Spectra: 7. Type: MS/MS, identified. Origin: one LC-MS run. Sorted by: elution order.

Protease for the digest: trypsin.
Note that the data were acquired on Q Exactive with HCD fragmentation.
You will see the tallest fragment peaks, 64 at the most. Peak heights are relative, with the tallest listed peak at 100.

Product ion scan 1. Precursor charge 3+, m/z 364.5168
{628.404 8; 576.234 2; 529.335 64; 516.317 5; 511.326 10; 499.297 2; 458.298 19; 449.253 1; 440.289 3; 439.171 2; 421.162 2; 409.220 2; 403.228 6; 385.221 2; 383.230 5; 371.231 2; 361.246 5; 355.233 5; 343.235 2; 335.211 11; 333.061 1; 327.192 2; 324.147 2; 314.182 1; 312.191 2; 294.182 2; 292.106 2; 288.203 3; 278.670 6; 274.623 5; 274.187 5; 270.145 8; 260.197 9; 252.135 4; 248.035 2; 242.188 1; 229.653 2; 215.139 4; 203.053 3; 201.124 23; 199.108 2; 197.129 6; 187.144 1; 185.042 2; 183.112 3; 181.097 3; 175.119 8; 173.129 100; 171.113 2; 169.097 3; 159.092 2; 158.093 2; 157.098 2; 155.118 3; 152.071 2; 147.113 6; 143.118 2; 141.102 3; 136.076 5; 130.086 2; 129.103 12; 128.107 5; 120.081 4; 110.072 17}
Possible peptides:
#1 HWDHIEVR [fairly high, 90%]
Precursor mass error: -2.1 ppm | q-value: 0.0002
Assigned peaks:
110.072 → imm. H
175.119 → y1
403.228 → y3
274.187 → y2
516.317 → y4
158.093 → y1-NH3
499.297 → y4-NH3
439.171 → b3
576.234 → b4
385.221 → y3-H2O
327.192 → y5++
159.092 → imm. W
421.162 → b3-H2O
324.147 → b2

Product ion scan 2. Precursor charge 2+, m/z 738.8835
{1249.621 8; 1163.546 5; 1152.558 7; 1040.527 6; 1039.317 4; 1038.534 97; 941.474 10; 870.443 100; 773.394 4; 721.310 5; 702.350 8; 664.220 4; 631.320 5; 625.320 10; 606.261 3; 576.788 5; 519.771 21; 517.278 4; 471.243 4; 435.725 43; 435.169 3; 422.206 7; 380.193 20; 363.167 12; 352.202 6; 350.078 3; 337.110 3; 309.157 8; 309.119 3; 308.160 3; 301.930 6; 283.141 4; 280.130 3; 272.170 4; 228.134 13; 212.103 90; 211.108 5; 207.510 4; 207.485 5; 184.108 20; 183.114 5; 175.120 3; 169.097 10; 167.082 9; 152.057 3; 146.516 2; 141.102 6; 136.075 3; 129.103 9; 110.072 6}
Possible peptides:
#1 LNPNPAPAANSSAPR [high, 99%]
Precursor mass error: +2.9 ppm | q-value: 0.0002
Assigned peaks:
870.443 → y9
1038.534 → y11
212.103 → int. NP
435.725 → y9++
519.771 → y11++
184.108 → int. NP-CO
380.193 → int. PNPA
228.134 → b2
169.097 → int. PA
625.320 → y13++
941.474 → y10
702.350 → y7
1249.621 → y13
309.157 → int. PNP
422.206 → b4-NH3
1152.558 → y12
141.102 → int. PA-CO
631.320 → y6
576.788 → y12++
211.108 → b2-NH3
773.394 → y8
283.141 → int. NPA
517.278 → y5
272.170 → y2
471.243 → y10++
175.120 → y1
308.160 → b3-NH3

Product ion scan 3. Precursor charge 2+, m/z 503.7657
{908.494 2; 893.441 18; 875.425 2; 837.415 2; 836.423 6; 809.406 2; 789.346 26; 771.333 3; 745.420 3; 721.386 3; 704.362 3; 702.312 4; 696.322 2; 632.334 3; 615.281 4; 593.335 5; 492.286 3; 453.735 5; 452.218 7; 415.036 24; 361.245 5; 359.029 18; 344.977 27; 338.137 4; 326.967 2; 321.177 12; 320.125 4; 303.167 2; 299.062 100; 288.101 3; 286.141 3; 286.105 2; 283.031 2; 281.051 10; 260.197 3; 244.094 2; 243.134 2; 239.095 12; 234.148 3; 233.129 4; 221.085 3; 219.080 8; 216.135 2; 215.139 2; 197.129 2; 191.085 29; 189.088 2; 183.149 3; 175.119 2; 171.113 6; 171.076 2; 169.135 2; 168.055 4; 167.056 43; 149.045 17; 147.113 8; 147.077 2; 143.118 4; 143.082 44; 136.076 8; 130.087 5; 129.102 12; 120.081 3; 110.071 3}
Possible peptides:
#1 LGDQTMTLK [fairly high, 90%]
Precursor mass error: +0.4 ppm | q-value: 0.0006
Assigned peaks:
893.441 → y8
129.102 → y1-H2O
147.113 → y1
171.113 → b2
836.423 → y7
593.335 → y5
361.245 → y3
130.087 → y1-NH3
143.118 → a2
704.362 → y6-NH3
721.386 → y6
286.141 → b3
492.286 → y4
260.197 → y2
875.425 → y8-H2O

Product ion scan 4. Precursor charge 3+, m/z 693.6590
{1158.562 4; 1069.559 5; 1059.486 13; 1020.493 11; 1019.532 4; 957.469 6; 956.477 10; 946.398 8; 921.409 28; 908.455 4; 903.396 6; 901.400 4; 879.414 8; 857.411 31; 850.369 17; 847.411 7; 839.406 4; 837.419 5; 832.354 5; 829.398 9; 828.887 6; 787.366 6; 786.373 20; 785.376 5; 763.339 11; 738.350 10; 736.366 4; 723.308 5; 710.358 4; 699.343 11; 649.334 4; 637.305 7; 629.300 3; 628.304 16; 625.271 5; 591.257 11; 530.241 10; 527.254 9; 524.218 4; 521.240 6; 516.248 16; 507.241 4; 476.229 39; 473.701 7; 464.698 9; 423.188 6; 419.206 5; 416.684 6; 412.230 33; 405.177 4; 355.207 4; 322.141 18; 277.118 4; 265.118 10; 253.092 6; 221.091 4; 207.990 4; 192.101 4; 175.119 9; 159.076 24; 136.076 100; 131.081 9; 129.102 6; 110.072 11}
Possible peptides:
#1 TGYTSGAGHNLVASATDGPM[+15.9949]R [high, 99%]
Precursor mass error: +3.1 ppm | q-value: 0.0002
Assigned peaks:
136.076 → imm. Y
476.229 → y4
412.230 → y4-CH4SO
857.411 → y9-CH4SO
921.409 → y9
159.076 → b2
786.373 → y8-CH4SO
322.141 → b3
850.369 → y8
628.304 → y6-CH4SO
1059.486 → b11
1020.493 → y10
110.072 → imm. H
699.343 → y7-CH4SO
763.339 → y7
591.257 → y5
530.241 → b11++
265.118 → int. YT
956.477 → y10-CH4SO
131.081 → a2
464.698 → b10-H2O++
527.254 → y5-CH4SO
175.119 → y1
879.414 → b19++
946.398 → b10
473.701 → b10++
423.188 → b4
828.887 → y17++
416.684 → b9++
521.240 → b11-H2O++
903.396 → y9-H2O
785.376 → y16++
832.354 → b9
419.206 → y3
1069.559 → y11-CH4SO
1158.562 → b12
221.091 → int. GY
405.177 → b4-H2O
355.207 → y3-CH4SO

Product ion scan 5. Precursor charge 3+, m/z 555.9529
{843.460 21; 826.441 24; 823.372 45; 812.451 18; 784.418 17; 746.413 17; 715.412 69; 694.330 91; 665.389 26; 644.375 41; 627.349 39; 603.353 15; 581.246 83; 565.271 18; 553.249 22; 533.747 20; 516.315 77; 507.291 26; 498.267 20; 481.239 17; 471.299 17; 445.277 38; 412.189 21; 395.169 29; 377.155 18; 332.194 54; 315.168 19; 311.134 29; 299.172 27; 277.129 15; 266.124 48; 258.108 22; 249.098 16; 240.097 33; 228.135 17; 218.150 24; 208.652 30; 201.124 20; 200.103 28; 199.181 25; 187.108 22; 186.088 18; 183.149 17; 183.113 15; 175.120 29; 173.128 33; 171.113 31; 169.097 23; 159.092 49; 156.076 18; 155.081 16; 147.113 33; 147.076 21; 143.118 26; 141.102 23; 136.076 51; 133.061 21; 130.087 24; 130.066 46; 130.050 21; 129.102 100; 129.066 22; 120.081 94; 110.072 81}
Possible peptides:
#1 HQEWLEQAQALNAK [high, 99%]
Precursor mass error: +5.9 ppm | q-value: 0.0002
Assigned peaks:
129.102 → y1-H2O
694.330 → b5
581.246 → b4
110.072 → imm. H
516.315 → y5
715.412 → y7
332.194 → y3
159.092 → imm. W
266.124 → b2
823.372 → b6
644.375 → y6
627.349 → y6-NH3
445.277 → y4
147.113 → y1
240.097 → int. QE-H2O
395.169 → b3
200.103 → int. QA
299.172 → int. ALN
130.087 → y1-NH3
826.441 → y8-NH3
218.150 → y2
258.108 → int. QE
553.249 → a4
412.189 → b6++
843.460 → y8
201.124 → y2-NH3
315.168 → y3-NH3
186.088 → int. NA
377.155 → b3-H2O
228.135 → int. LN
249.098 → b2-NH3

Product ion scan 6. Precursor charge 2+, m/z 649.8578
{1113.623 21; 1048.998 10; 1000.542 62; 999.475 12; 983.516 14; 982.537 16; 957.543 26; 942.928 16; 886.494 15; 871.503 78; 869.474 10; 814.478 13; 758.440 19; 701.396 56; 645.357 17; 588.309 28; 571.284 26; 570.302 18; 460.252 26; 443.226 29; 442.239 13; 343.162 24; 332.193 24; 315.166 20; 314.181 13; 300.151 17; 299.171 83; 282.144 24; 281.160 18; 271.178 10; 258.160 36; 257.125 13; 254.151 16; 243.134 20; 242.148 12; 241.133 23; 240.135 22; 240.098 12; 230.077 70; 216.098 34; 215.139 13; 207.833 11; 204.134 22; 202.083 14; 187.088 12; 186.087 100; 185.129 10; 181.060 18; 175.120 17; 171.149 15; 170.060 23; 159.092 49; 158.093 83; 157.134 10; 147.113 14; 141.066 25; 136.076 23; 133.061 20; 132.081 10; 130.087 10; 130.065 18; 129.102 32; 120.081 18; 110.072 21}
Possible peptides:
#1 NALEGLLQQQGK [high, 99%]
Precursor mass error: +1.6 ppm | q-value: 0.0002
Assigned peaks:
186.087 → b2
299.171 → b3
158.093 → a2
871.503 → y8
1000.542 → y9
701.396 → y6
129.102 → y1-H2O
443.226 → y4-NH3
588.309 → y5
460.252 → y4
571.284 → y5-NH3
332.193 → y3
282.144 → b3-NH3
204.134 → y2
1113.623 → y10
243.134 → int. LE
315.166 → y3-NH3
281.160 → b3-H2O
982.537 → y9-H2O
147.113 → y1
983.516 → y9-NH3
814.478 → y7
442.239 → y4-H2O
215.139 → int. LE-CO
257.125 → int. QQ
314.181 → y3-H2O
242.148 → int. LQ
271.178 → a3
185.129 → int. AL
157.134 → int. AL-CO
130.087 → y1-NH3

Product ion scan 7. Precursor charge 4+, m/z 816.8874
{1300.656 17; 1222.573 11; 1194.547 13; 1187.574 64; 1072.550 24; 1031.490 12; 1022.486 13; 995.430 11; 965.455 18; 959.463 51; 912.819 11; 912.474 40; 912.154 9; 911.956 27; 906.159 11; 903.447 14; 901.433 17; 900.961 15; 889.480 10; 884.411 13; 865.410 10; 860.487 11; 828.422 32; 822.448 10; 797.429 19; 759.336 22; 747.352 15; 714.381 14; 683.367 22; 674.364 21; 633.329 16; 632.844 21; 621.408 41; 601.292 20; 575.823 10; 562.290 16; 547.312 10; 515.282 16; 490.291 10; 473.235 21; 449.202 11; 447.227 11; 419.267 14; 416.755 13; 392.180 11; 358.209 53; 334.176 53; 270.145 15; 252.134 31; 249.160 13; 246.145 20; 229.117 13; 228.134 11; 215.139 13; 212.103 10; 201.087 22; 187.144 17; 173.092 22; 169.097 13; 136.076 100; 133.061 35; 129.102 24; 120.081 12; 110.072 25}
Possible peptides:
#1 AETATDKDYLNIEAVIGHEYFHNWTGNR [fairly high, 90%]
Precursor mass error: -2.1 ppm | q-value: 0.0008
Assigned peaks:
136.076 → imm. Y
110.072 → imm. H
173.092 → a2
201.087 → b2
759.336 → y12++
965.455 → y16++
747.352 → y6
884.411 → y7
1194.547 → y9
120.081 → imm. F
1031.490 → y8
392.180 → int. DYL
447.227 → y4
1222.573 → b11
995.430 → b9
865.410 → y14++